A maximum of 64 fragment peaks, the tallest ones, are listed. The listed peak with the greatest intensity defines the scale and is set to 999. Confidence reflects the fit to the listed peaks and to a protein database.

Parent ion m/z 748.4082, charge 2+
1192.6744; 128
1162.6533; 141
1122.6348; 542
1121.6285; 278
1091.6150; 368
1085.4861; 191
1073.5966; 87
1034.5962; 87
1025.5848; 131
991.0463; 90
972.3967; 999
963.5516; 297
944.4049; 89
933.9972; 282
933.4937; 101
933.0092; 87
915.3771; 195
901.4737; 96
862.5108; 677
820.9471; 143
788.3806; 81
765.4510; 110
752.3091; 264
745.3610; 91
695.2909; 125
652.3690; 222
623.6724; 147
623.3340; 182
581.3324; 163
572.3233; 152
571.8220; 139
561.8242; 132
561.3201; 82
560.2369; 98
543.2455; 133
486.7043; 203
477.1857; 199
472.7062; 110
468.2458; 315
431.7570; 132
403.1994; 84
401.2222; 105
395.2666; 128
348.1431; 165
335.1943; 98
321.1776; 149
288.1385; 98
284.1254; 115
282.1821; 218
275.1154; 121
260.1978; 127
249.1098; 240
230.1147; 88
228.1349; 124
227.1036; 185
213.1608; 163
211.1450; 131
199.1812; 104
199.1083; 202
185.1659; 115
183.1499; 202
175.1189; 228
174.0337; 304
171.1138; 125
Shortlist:
- YGLAGATPLAIFSSK, probability 0.99
Modified residues: none | Precursor error: -4.3 ppm | Matched intensity: 27% | Bond coverage: 10 of 14 | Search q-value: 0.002 | Organism: Chlamydomonas reinhardtii | Neutral mass: 1494.802 Da | Peptide ends: one end was not made by the enzyme
What each peak is: 862.5108: y8, 1091.6150: y11, 468.2458: y4, 963.5516: y9, 652.3690: y6, 282.1821: internal-PLA, 581.3324: y5, 321.1776: y3, 1162.6533: y12, 431.7570: y8++, 395.2666: internal-PLAI, 765.4510: y7, 230.1147: internal-GAT, 1073.5966: y11-H2O, 1034.5962: y10

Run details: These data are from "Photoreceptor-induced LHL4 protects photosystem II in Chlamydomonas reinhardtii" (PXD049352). Organism(s): Chlamydomonas reinhardtii. Proteolysis was carried out with trypsin. Which instrument? Orbitrap Exploris 480.